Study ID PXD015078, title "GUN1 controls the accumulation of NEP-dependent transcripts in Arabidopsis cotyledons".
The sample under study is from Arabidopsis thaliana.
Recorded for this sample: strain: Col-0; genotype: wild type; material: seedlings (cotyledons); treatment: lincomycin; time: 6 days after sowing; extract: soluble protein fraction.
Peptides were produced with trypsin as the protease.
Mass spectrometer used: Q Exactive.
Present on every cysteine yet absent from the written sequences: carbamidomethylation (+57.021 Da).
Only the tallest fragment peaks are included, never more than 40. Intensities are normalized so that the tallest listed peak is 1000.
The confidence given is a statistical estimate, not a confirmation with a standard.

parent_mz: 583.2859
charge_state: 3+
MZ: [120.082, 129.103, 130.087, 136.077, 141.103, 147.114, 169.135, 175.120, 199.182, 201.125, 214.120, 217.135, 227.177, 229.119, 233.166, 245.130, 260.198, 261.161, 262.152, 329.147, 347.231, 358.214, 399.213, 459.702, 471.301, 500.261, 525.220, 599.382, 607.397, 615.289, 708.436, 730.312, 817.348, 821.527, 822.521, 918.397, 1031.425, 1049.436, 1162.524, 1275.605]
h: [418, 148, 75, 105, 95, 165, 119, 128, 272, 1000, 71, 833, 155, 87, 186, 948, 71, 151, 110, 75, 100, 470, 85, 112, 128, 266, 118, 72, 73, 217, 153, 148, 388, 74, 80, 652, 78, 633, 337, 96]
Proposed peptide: DIPFIIMTSDDTHSR
ID confidence: firm, 99%
Mods: none | Chemical formula: C75H118N20O26S | Theoretical neutral mass: 1746.8247 Da | Precursor error: +6.4 ppm | Explained intensity: 84% | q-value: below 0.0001
Identified fragments: 120.082 -> immonium F, 175.120 -> y1, 199.182 -> int(II-CO), 201.125 -> a2, 217.135 -> int(PF-CO), 227.177 -> int(II), 229.119 -> b2, 233.166 -> int(FI-CO), 245.130 -> int(PF), 261.161 -> int(FI), 262.152 -> y2, 358.214 -> int(IPF), 399.213 -> y3, 459.702 -> y8++, 471.301 -> int(IPFI), 500.261 -> y4, 525.220 -> y9++, 615.289 -> y5, 730.312 -> y6, 817.348 -> y7, 918.397 -> y8, 1031.425 -> y9-H2O, 1049.436 -> y9, 1162.524 -> y10, 1275.605 -> y11